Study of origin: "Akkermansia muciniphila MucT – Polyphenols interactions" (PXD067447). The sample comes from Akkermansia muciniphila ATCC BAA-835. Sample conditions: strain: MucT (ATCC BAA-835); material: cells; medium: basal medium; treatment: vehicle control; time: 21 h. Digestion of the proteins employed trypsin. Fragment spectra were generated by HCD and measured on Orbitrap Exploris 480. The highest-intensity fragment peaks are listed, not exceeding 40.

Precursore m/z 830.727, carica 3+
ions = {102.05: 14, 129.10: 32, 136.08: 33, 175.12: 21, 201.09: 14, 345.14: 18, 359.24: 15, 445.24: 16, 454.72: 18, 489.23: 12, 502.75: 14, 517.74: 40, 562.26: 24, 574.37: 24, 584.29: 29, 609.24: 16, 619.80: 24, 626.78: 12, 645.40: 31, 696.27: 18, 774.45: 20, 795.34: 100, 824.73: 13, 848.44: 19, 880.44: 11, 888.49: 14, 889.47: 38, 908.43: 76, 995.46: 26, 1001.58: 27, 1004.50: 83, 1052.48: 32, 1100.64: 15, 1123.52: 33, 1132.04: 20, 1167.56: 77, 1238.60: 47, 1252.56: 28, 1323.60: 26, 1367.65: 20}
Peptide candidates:
* RYC[Propionamide]DSVISGAEAYDDEASKALR	0.70
* anything else	0.30
Assignments:
| m/z | ion |
|---|---|
| 102.05 | E immonium |
| 136.08 | Y immonium |
| 175.12 | y1 |
| 201.09 | int(AE) |
| 345.14 | int(SGAE) |
| 359.24 | y3 |
| 445.24 | y8²⁺ |
| 454.72 | b7²⁺ |
| 489.23 | b8-H2O²⁺ |
| 502.75 | y9²⁺ |
| 517.74 | b9-H2O²⁺ |
| 562.26 | b10²⁺ |
| 574.37 | y5 |
| 584.29 | y10²⁺ |
| 609.24 | b4 |
| 619.80 | y11²⁺ |
| 626.78 | b11²⁺ |
| 645.40 | y6 |
| 696.27 | b5 |
| 774.45 | y7 |
| 795.34 | b6 |
| 880.44 | a7 |
| 889.47 | y8 |
| 908.43 | b7 |
| 995.46 | b8 |
| 1004.50 | y9 |
| 1052.48 | b9 |
| 1123.52 | b10 |
| 1167.56 | y10 |
| 1238.60 | y11 |
| 1252.56 | b11 |
| 1323.60 | b12 |
| 1367.65 | y12 |